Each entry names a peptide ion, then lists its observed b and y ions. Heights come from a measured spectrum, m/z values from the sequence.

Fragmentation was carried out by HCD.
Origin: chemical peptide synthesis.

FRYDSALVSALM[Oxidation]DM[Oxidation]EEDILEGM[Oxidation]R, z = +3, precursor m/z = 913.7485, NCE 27
175.119 12 y1
379.176 61 y3
476.748 9 b8 2+
508.218 57 y4
520.264 15 b9 2+
555.783 10 b10 2+
621.302 67 y5
734.387 22 y6
740.336 29 b6
815.344 18 y13 2+
849.413 40 y7
853.420 65 b7
952.489 100 b8
978.456 38 y8
1003.430 18 b17 2+
1039.521 27 b9
1107.499 30 y9
1110.558 55 b10
1223.642 30 b11
1369.561 30 y11
1516.596 15 y12

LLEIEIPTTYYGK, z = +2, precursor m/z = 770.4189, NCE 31
147.113 10 y1
204.134 5 y2
227.175 48 b2
356.218 51 b3
367.198 9 y3
415.208 3 y7 2+
469.302 8 b4
530.261 8 y4
598.345 13 b5
631.309 8 y5
657.335 3 y11 2+
732.356 3 y6
829.409 100 y7
942.493 24 y8
1071.536 29 y9
1184.620 17 y10
1313.662 12 y11

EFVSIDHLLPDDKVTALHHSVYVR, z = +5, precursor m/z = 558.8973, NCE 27
175.119 6 y1
277.118 10 b2
380.709 38 y6 2+
427.907 4 y11 3+
437.251 2 y3
449.238 11 y7 2+
470.605 13 y12 3+
505.780 3 y8 2+
508.948 100 y13 3+
536.319 8 y4
541.299 13 y9 2+
547.290 4 y14 3+
579.641 60 y15 3+
591.823 53 y10 2+
617.336 22 y16 3+
623.351 30 y5
641.357 51 y11 2+
655.030 10 y17 3+
691.330 4 b6
691.335 4 b12 2+
700.716 11 y18 3+
705.404 5 y12 2+
739.059 15 y19 3+
760.410 11 y6
762.918 5 y13 2+
776.753 3 y20 3+
805.764 5 y21 3+
868.958 8 y15 2+
897.469 4 y7
925.500 4 y16 2+

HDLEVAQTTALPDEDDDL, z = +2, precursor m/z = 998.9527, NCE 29
247.129 8 y2
495.220 17 b4
594.288 21 b5
665.325 15 b6
793.384 14 b7
818.305 100 y7
931.389 19 y8
1066.516 35 b10
1179.600 45 b11

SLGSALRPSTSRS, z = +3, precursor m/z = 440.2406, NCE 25
106.050 1 y1
201.123 9 b2
258.145 1 b3
317.661 1 y6 2+
343.203 1 b7 2+
345.177 1 b4
349.183 1 y3
395.712 1 y7 2+
416.214 1 b5
435.246 1 b9 2+
450.231 1 y4
452.254 2 y8 2+
487.773 4 y9 2+
531.289 7 y10 2+
559.799 100 y11 2+
607.336 1 b12 2+
616.341 2 y12 2+
634.315 1 y6
685.399 1 b7

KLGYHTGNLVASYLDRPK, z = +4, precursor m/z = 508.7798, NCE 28
147.113 18 y1
200.637 15 y3 2+
242.186 3 b2
244.166 7 y2
258.150 3 y4 2+
300.169 10 b5 2+
314.692 28 y5 2+
350.692 9 b6 2+
379.203 4 b7 2+
396.224 23 y6 2+
400.267 15 y3
436.225 32 b8 2+
439.740 29 y7 2+
462.271 4 b4
475.259 29 y8 2+
478.596 6 y13 3+
492.767 100 b9 2+
515.294 91 y4
524.283 8 y14 3+
524.793 11 y9 2+
542.301 48 b10 2+
577.819 49 b11 2+
597.644 28 y16 3+
599.330 11 b5
621.336 47 b12 2+
628.378 99 y5
635.339 41 y17 3+
638.356 8 y11 2+
666.867 21 y12 2+
702.867 8 b13 2+
717.391 16 y13 2+
791.441 29 y6
871.442 6 b8
878.473 28 y7
949.510 30 y8
984.526 7 b9

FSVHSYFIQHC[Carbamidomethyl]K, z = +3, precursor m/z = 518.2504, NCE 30
147.113 58 y1
235.108 46 b2
286.634 7 y4 2+
307.143 61 y2
343.176 10 y5 2+
416.710 17 y6 2+
444.202 77 y3
471.235 23 b4
541.758 30 y8 2+
558.267 11 b5
572.261 58 y4
610.287 100 y9 2+
659.822 43 y10 2+
685.345 45 y5
703.338 96 y11 2+
721.330 35 b6
832.413 26 y6
868.399 42 b7
995.477 19 y7
1082.509 29 y8

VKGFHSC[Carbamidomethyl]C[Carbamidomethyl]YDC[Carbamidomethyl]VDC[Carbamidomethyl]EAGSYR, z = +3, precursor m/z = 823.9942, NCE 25
175.119 3 y1
228.171 4 b2
338.182 6 y2
421.677 5 y7 2+
425.214 6 y3
482.236 28 y4
488.710 6 b8 2+
553.273 31 y5
569.319 10 b5
570.242 8 b9 2+
608.740 8 y10 2+
627.755 26 b10 2+
656.352 3 b6
682.315 26 y6
707.771 56 b11 2+
757.305 46 b12 2+
814.818 38 b13 2+
816.382 2 b7
842.346 30 y7
894.833 16 b14 2+
951.331 10 y15 2+
957.373 100 y8
959.355 21 b15 2+
976.413 4 b8
994.873 13 b16 2+
1019.861 6 y16 2+
1023.384 7 b17 2+
1056.442 20 y9
1121.906 19 y18 2+
1139.476 3 b9
1216.472 18 y10
1254.503 10 b10
1331.499 11 y11
1414.534 4 b11
1513.602 3 b12
1628.629 6 b13

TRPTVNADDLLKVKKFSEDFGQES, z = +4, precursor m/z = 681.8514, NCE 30
106.050 48 y1
235.092 12 y2
258.156 10 b2
278.166 2 b5 2+
335.188 10 b6 2+
370.706 4 b7 2+
456.257 15 b4
485.733 13 b9 2+
542.275 5 b10 2+
555.325 15 b5
609.688 3 b16 3+
669.368 15 b6
681.713 13 b18 3+
712.399 14 b13 2+
720.055 15 b19 3+
740.405 4 b7
769.078 29 b20 3+
776.446 7 b14 2+
788.085 45 b21 3+
830.771 100 b22 3+
840.494 4 b15 2+
855.432 9 b8
873.785 36 b23 3+
970.459 19 b9
1079.579 4 b19 2+
1083.543 10 b10
1181.624 3 b21 2+
1196.627 14 b11

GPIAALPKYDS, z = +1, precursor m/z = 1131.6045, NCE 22
268.166 1 b3
339.203 1 b4
410.240 7 b5
523.324 31 b6
609.288 100 y5
620.377 3 b7
722.372 13 y6
748.472 5 b8
793.409 7 y7
864.446 6 y8
911.535 20 b9
977.530 1 y9
1026.562 20 b10

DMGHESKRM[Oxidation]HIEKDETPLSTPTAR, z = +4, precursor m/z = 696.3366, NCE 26
175.119 7 y1
222.632 11 y4 2+
273.156 5 y5 2+
421.740 100 y8 2+
444.257 56 y4
472.264 10 y9 2+
545.304 24 y5
613.942 4 b15 3+
632.336 93 y6
647.625 72 b16 3+
658.346 4 y12 2+
669.806 5 b11 2+
679.975 30 b17 3+
717.670 55 b18 3+
738.383 5 y19 3+
745.420 22 y7
746.681 11 b19 3+
780.363 20 b20 3+
842.473 46 y8
846.091 5 y22 3+
855.888 5 b14 2+
920.409 11 b15 2+
970.933 47 b16 2+